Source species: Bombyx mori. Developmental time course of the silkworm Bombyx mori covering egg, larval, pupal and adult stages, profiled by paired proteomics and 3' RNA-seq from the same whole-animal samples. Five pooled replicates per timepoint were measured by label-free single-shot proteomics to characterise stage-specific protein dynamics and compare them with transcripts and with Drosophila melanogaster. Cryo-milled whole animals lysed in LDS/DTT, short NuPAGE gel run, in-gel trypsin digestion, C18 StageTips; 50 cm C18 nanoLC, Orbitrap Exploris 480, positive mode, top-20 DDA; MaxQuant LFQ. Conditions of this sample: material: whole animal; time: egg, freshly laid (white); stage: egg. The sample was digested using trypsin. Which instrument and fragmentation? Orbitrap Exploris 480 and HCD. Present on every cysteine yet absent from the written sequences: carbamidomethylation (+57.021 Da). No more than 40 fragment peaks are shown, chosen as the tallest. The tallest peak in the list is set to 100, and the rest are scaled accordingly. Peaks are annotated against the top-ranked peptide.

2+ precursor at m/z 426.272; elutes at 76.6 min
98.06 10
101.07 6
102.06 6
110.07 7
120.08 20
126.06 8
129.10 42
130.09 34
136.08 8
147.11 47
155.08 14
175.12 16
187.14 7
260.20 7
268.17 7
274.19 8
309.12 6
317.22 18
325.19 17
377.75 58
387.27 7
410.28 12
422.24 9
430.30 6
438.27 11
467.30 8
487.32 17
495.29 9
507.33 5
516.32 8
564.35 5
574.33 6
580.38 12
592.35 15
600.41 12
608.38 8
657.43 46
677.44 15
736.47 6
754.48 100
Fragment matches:
147.11	y1 +K
260.20	y2 +L
317.22	y3 +G
430.30	y4 +I
487.32	y5 +G
600.41	y6 +L
657.43	y7 +G
754.48	y8 +P
377.75	y8^2
422.24	b5
592.35	b7 +IG
129.10	y1-H2O
130.09	y1-NH3
574.33	b7-H2O
564.35	a7
155.08	int PG
268.17	int PGL
325.19	int PGLG
438.27	int PGLGI
495.29	int PGLGIG
First choice: PPGLGIGLK (99%)
Formula: C40H70N10O10 | Calculated monoisotopic mass: 850.5276 Da | Matched intensity: 72% | Bonds covered: 8 of 8 | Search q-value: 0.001 | Organism: Bombyx mori | Neutral mass: 850.529 Da | Order not shown by the fragments: none